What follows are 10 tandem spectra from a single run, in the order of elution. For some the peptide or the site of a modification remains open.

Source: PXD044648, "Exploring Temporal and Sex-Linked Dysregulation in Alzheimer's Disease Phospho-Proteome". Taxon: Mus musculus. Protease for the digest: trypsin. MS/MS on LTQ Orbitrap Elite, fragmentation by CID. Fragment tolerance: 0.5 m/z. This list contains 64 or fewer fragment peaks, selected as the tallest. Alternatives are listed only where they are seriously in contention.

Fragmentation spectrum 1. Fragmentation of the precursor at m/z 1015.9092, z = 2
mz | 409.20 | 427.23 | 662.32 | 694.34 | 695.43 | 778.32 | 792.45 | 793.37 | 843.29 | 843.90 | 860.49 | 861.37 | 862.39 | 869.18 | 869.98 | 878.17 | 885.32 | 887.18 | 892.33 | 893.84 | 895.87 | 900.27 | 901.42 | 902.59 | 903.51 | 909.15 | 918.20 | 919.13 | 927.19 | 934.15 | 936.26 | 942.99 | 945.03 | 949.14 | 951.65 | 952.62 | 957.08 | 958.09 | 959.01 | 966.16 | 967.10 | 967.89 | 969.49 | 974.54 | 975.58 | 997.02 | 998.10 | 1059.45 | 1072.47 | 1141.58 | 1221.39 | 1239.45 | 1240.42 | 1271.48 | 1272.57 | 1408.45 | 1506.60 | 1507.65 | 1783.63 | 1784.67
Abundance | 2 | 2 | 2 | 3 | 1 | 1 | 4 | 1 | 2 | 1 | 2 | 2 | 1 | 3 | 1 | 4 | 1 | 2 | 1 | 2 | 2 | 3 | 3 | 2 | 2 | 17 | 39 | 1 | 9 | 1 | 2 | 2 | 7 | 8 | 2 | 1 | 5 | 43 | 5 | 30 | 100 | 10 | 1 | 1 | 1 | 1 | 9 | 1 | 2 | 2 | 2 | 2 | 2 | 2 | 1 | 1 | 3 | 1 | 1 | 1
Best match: AGTKS[+79.9663]PAVS[+79.9663]PSKTS[+79.9663]EDTK
Probability correct: 60%
Could also be: AGTKS[+79.9663]PAVS[+79.9663]PSKT[+79.9663]SEDTK - 25%; AGTKS[+79.9663]PAVS[+79.9663]PS[+79.9663]KTSEDTK - 5%
Fragment annotation under the best match: y9 (1072.47), y10 (1239.45), y13 (1506.60), b8 (792.45), y6-H3PO4 (662.32), y9-H3PO4 (974.54), y10-H3PO4 (1141.58), b5-H3PO4 (427.23), b8-H3PO4 (694.34), b9-H3PO4 (861.37), precursor-H3PO4²⁺ (967.10), b8-H3PO4 M+1 (695.43), b8 M+1 (793.37), y13 M+1 (1507.65)

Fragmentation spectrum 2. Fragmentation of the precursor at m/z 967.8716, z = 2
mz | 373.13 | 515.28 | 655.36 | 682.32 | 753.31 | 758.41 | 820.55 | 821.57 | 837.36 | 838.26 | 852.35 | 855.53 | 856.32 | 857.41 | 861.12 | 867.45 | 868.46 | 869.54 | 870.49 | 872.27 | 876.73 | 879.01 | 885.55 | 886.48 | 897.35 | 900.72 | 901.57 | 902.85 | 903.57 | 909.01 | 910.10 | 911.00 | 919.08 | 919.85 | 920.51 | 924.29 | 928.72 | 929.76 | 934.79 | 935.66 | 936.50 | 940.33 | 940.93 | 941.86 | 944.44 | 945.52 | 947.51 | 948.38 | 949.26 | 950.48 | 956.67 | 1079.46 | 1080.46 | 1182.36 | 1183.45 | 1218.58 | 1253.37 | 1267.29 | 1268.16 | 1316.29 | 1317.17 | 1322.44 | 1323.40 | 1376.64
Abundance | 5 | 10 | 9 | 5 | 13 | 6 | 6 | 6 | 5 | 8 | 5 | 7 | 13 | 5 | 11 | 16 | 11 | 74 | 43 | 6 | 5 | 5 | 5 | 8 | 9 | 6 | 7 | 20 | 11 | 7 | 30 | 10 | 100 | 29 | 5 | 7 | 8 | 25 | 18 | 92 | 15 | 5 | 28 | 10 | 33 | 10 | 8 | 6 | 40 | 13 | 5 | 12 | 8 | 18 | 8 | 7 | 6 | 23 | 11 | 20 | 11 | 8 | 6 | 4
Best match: SHS[+79.9663]S[+79.9663]PSLNPDAS[+79.9663]PVTAK
Probability correct: 45%
Could also be: S[+79.9663]HSS[+79.9663]PSLNPDAS[+79.9663]PVTAK - 25%; SHSS[+79.9663]PS[+79.9663]LNPDAS[+79.9663]PVTAK - 15%; S[+79.9663]HS[+79.9663]SPSLNPDAS[+79.9663]PVTAK - 5%
Fragment annotation under the best match: y5 (515.28), y6 (682.32), y7 (753.31), y10 (1079.46), y13 (1376.64), y16²⁺ (924.29), b7 (856.32), b10 (1182.36), b11 (1253.37), y7-H3PO4 (655.36), y9-H3PO4 (867.45), y9-H2O (947.51), b7-H3PO4 (758.41), b7-H2O (838.26), b8-H3PO4 (872.27), b12-H3PO4 (1322.44), precursor-H3PO4²⁺ (919.08), b7 M+1 (857.41), y10 M+1 (1080.46), b10 M+1 (1183.45), b12-H3PO4 M+1 (1323.40)

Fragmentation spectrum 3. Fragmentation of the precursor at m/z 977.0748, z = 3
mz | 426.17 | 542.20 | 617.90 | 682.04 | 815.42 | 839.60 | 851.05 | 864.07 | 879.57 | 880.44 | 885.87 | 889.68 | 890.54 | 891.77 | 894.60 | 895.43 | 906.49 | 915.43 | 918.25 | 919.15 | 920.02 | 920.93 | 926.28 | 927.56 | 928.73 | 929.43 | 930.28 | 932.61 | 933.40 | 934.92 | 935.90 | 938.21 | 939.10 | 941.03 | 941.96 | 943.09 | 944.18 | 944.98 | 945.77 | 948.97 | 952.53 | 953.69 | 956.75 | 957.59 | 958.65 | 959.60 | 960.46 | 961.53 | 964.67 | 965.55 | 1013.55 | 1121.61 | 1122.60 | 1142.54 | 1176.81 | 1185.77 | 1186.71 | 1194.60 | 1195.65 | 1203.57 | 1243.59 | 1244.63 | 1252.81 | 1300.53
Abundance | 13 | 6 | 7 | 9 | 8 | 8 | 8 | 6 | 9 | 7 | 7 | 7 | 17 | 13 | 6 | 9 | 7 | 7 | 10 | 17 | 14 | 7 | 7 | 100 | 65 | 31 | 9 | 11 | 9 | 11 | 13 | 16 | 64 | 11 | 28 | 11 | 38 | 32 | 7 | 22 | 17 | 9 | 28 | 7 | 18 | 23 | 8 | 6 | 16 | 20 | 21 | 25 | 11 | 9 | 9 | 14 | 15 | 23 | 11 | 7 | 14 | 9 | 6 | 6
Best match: QSDLDESESC[+57.0215]TAEDGATSRPLSS[+79.9663]PPGR
Probability correct: 80%
Could also be: QSDLDESESC[+57.0215]TAEDGATSRPLS[+79.9663]SPPGR - 15%
Fragment annotation under the best match: y4 (426.17), y11²⁺ (617.90), y13²⁺ (682.04), y19²⁺ (1013.55), y21²⁺ (1121.61), y19-H3PO4²⁺ (964.67), y23-H3PO4²⁺ (1194.60), b5-NH3 (542.20), b23-H3PO4²⁺ (1203.57), y16²⁺ or b16-H2O²⁺ (839.60), y23²⁺ or b23-H2O²⁺ (1243.59), precursor-H3PO4³⁺ (944.18)

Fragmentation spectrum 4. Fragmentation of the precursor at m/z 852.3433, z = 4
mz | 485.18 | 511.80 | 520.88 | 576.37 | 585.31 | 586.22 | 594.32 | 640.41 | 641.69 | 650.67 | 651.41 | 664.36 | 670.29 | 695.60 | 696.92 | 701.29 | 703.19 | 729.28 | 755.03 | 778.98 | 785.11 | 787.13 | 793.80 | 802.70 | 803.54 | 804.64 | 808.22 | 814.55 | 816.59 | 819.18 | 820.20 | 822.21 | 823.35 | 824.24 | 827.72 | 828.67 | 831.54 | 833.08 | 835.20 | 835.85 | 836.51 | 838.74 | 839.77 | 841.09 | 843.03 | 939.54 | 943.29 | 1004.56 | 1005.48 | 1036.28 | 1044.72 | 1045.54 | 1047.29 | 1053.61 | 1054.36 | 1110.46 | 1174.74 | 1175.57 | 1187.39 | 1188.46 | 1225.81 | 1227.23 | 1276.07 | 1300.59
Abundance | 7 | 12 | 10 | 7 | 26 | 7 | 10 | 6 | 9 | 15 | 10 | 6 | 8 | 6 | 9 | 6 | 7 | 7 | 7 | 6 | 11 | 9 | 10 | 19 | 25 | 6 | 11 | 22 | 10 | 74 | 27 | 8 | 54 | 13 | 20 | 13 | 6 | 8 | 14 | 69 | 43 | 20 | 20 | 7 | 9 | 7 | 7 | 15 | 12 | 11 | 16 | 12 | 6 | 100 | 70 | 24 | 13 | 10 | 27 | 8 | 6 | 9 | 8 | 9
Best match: QADVADQQTTELPAENGETENQS[+79.9663]PAS[+79.9663]EEEK selected as M+1
Probability correct: 60%
Could also be: QADVADQQTTELPAEN[+0.9840]GET[+79.9663]ENQSPAS[+79.9663]EEEK - 5%
Fragment annotation under the best match: y5 (701.29), y8 (1036.28), y13²⁺ (819.18), y18²⁺ (1053.61), y20²⁺ (1174.74), b5 (485.18), b11 (1187.39), b12 (1300.59), b9-H2O (939.54), y18-H3PO4²⁺ or y17²⁺ (1004.56), precursor-H3PO4⁴⁺ (827.72), b11 M+1 (1188.46)

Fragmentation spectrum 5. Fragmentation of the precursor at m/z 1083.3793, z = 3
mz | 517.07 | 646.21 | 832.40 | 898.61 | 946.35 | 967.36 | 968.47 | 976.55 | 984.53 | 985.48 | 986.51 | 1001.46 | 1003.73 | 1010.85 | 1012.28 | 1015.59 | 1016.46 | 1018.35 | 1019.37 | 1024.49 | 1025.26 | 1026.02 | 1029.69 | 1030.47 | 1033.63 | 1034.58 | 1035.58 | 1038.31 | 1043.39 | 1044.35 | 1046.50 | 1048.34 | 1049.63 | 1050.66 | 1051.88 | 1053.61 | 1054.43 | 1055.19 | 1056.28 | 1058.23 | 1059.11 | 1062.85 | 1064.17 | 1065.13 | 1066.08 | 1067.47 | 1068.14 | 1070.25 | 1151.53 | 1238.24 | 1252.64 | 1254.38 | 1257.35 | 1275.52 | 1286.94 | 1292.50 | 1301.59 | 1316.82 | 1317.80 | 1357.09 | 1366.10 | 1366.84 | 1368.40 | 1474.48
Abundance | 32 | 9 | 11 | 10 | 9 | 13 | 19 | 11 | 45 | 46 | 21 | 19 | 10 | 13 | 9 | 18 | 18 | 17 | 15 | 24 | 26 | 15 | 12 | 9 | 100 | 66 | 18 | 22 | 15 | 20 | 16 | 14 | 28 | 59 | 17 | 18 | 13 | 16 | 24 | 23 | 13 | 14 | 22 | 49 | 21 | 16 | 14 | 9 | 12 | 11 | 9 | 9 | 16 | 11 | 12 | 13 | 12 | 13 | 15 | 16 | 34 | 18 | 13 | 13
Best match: S[+79.9663]PNPSDGGGDTPLAQS[+79.9663]DEEDGDDGGAEPGPC[+57.0215]S selected as M+1
Probability correct: 40%
Could also be: SPNPS[+79.9663]DGGGDTPLAQS[+79.9663]DEEDGDDGGAEPGPC[+57.0215]S selected as M+1 - 10%
Fragment annotation under the best match: y5 (517.07), y6 (646.21), y10 (946.35), b13 (1275.52), b15 (1474.48), b22²⁺ (1151.53), b26²⁺ (1301.59), b27²⁺ (1366.10), b11-H3PO4 (967.36), b11-NH3 (1048.34), b26-H3PO4²⁺ (1252.64), b27-H2O²⁺ (1357.09), b20²⁺ or b11 (1065.13), precursor-H3PO4³⁺ (1050.66)

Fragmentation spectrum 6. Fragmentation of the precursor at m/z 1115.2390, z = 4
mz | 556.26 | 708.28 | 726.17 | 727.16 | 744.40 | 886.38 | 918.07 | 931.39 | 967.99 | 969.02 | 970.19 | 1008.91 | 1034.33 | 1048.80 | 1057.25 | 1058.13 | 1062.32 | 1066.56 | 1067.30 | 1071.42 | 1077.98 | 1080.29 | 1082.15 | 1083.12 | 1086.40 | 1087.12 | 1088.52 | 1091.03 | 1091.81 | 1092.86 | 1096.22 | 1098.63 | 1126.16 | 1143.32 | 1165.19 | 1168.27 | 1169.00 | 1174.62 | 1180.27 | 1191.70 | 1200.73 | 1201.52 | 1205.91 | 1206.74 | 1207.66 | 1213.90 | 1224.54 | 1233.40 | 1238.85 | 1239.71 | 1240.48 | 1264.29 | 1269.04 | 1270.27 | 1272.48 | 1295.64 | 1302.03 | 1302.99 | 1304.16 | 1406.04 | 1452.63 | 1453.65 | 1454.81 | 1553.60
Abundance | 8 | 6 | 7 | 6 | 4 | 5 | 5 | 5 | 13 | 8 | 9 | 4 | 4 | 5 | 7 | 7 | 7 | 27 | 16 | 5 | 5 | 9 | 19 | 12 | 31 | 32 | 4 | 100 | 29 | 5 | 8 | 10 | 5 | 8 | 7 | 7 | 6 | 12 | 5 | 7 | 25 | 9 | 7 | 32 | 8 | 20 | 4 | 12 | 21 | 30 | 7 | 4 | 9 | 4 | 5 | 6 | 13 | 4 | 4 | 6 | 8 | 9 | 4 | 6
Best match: TPEDISTPPEGT[+79.9663]KPC[+57.0215]LQTPVTS[+79.9663]ERGS[+79.9663]PIVQEPEEASEPK
Probability correct: 10%
Could also be: TPEDIST[+79.9663]PPEGTKPC[+57.0215]LQTPVTS[+79.9663]ERGS[+79.9663]PIVQEPEEASEPK - 10%; TPEDISTPPEGTKPC[+57.0215]LQT[+79.9663]PVTS[+79.9663]ERGS[+79.9663]PIVQEPEEASEPK - 5%; TPEDIS[+79.9663]TPPEGTKPC[+57.0215]LQTPVTS[+79.9663]ERGS[+79.9663]PIVQEPEEASEPK - 5%
Fragment annotation under the best match: y8 (886.38), y13 (1452.63), y21²⁺ (1213.90), y30³⁺ (1174.62), y31³⁺ (1206.74), y32³⁺ (1238.85), b5 (556.26), b7 (744.40), y11-H2O (1224.54), b18-H3PO4²⁺ (967.99), b26-H3PO4³⁺ (970.19), precursor-H3PO4⁴⁺ (1091.03)

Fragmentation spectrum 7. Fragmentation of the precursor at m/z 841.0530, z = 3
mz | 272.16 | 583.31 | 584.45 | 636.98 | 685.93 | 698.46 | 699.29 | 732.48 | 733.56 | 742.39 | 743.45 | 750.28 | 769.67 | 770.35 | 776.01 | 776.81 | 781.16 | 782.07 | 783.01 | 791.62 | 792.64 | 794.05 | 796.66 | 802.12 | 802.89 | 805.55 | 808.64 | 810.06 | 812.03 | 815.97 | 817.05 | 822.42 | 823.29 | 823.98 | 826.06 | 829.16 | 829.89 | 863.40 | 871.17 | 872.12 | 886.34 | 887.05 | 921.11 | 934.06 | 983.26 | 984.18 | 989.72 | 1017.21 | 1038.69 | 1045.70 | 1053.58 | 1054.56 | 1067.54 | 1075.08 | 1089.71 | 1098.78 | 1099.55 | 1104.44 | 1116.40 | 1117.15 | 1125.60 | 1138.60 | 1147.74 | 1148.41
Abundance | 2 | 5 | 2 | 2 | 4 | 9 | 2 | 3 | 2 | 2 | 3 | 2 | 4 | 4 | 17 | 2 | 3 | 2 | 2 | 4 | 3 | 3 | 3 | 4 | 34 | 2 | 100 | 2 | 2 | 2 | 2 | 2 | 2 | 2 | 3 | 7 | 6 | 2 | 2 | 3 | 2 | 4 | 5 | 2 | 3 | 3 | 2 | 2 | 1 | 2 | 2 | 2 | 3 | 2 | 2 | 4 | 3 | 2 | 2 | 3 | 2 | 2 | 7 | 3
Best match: no peptide assigned

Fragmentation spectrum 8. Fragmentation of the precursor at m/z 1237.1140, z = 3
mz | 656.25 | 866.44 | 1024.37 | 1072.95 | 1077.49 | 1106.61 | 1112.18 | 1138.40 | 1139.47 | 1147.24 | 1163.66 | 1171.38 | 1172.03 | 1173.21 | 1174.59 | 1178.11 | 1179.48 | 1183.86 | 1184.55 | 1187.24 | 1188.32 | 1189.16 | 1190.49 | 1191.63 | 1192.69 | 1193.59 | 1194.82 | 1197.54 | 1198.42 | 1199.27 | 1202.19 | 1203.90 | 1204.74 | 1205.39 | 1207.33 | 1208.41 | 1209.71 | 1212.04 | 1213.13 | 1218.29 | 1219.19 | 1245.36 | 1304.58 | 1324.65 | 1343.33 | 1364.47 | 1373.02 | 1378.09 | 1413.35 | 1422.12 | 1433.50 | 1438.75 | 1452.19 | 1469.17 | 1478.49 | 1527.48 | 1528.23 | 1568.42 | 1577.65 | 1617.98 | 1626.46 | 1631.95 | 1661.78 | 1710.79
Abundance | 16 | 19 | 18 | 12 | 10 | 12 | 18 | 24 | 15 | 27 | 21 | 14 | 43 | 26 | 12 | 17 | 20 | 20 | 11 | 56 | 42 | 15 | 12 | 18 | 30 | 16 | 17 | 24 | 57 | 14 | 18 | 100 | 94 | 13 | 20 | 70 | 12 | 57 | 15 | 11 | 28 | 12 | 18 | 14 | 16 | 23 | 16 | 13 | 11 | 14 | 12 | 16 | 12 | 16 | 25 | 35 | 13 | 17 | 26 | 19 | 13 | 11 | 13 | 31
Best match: VSTEGS[+79.9663]DQEKDEDDGS[+79.9663]ES[+79.9663]EEEYSAPLPTPAPSS
Probability correct: 10%
Could also be: VS[+79.9663]TEGSDQEKDEDDGS[+79.9663]ES[+79.9663]EEEYSAPLPTPAPSS - 10%; VS[+79.9663]TEGS[+79.9663]DQEKDEDDGSES[+79.9663]EEEYSAPLPTPAPSS - 10%; VS[+79.9663]TEGS[+79.9663]DQEKDEDDGS[+79.9663]ESEEEYSAPLPTPAPSS - 5%
Fragment annotation under the best match: y7 (656.25), y9 (866.44), y11 (1024.37), b20²⁺ (1197.54), b22²⁺ (1343.33), b26²⁺ (1527.48), b30²⁺ (1710.79), b23-H2O²⁺ (1378.09), b25-H3PO4²⁺ (1422.12), b26-H3PO4²⁺ (1478.49), b28-H3PO4²⁺ (1577.65), b30-H3PO4²⁺ (1661.78), b28²⁺ or b29-H3PO4²⁺ (1626.46)

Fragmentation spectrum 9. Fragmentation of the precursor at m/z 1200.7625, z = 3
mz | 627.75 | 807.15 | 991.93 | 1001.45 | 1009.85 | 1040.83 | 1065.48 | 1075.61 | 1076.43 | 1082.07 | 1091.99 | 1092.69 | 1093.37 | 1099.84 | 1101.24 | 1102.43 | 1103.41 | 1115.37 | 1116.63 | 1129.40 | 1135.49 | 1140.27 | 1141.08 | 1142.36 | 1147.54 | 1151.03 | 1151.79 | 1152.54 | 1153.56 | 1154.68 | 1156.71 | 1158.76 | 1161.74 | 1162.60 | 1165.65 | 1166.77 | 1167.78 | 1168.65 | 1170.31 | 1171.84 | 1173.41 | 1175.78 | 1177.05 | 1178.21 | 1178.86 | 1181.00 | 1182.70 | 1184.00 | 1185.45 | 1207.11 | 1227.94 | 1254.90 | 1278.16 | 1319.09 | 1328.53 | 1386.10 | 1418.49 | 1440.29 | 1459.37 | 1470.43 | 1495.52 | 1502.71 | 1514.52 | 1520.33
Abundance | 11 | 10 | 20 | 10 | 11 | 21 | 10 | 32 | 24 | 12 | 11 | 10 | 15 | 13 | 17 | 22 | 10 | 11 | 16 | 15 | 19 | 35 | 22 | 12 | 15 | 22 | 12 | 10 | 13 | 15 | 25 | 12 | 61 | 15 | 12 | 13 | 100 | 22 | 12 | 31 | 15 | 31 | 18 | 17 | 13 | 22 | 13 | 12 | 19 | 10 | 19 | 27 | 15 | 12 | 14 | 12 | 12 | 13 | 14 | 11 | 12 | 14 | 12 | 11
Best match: S[+79.9663]DDTSDEDFVEEAGEEDGGSDGMGGDGS[+79.9663]EFLQR selected as M+1
Probability correct: 15%
Could also be: SDDTS[+79.9663]DEDFVEEAGEEDGGSDGMGGDGS[+79.9663]EFLQR selected as M+1 - 10%; SDDT[+79.9663]SDEDFVEEAGEEDGGSDGMGGDGS[+79.9663]EFLQR selected as M+1 - 5%
Fragment annotation under the best match: y22²⁺ (1140.27), b13 (1520.33), b23²⁺ (1227.94), b10-H3PO4 (1093.37), b10-H2O (1173.41), b22-H2O²⁺ (1153.56), b23-H3PO4²⁺ (1178.86), precursor-H3PO4³⁺ (1167.78)

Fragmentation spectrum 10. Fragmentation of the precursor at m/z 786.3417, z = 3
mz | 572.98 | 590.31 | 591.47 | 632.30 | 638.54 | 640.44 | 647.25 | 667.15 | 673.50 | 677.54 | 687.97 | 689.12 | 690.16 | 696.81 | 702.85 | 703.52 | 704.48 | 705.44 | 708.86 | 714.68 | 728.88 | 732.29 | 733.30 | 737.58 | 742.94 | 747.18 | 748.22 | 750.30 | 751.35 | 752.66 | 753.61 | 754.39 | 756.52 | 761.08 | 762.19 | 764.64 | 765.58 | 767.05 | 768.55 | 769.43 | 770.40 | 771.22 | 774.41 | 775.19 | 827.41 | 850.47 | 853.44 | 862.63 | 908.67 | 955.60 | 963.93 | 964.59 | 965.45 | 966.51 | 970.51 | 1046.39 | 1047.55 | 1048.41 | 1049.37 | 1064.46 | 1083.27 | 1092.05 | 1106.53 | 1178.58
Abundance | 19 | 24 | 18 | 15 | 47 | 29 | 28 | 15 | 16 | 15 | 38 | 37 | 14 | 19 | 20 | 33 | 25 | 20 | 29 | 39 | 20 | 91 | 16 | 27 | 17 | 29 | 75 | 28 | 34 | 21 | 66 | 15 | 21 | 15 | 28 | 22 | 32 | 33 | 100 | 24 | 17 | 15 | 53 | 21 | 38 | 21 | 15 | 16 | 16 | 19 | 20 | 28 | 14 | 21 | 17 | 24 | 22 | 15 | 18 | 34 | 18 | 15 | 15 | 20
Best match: SASS[+79.9663]S[+79.9663]EELINTLNFLDEAQK selected as M+1
Probability correct: 15%
Could also be: SAS[+79.9663]S[+79.9663]SEELINTLNFLDEAQK selected as M+1 - 15%; SAS[+79.9663]SS[+79.9663]EELINTLNFLDEAQK selected as M+1 - 15%; S[+79.9663]ASSS[+79.9663]EELINTLNFLDEAQK selected as M+1 - 15%
Fragment annotation under the best match: y7 (850.47), y8 (964.59), y11²⁺ (647.25), b9 (1064.46), b11²⁺ (640.44), b12²⁺ (696.81), b14²⁺ (827.41), b8-H3PO4 (853.44), b9-H3PO4 (966.51), b12-H2O²⁺ (687.97), y6 or y12²⁺ (703.52), b10 or y10 (1178.58), precursor-H3PO4³⁺ (753.61), y8 M+1 (965.45)